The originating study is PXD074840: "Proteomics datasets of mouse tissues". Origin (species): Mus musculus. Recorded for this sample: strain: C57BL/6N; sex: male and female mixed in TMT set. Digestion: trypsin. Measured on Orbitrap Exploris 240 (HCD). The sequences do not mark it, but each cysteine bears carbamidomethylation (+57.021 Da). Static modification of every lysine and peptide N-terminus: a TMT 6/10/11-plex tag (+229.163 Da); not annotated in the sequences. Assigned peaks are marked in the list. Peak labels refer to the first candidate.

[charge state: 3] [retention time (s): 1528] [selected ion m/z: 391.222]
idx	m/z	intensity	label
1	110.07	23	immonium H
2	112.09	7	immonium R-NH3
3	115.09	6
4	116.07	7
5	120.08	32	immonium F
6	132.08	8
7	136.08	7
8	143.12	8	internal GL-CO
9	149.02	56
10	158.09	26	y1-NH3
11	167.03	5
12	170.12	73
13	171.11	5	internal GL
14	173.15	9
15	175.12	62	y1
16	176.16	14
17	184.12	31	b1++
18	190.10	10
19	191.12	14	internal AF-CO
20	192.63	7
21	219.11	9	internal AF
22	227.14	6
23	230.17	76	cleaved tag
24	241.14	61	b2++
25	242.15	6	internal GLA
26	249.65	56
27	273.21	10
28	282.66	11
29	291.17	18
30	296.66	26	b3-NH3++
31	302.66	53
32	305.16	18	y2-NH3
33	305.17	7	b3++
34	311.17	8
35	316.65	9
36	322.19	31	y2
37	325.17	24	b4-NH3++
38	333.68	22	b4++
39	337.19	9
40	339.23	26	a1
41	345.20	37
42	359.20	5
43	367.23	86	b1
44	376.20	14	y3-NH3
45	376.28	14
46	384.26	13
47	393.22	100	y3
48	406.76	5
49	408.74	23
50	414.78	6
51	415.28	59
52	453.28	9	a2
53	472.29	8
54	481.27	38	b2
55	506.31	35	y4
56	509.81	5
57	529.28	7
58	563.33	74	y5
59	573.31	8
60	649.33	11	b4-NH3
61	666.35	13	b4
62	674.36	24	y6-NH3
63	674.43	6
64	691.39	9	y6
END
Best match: HNQGLAFR
ID confidence: high
Alternative assignments: -
Calculated mass: 1170.6461 Da | Backbone bonds with an ion: 7 of 7 | Protein: Acyl-coenzyme A synthetase ACSM1, mitochondrial (Acsm1, Q91VA0) | Protein's organism: Mus musculus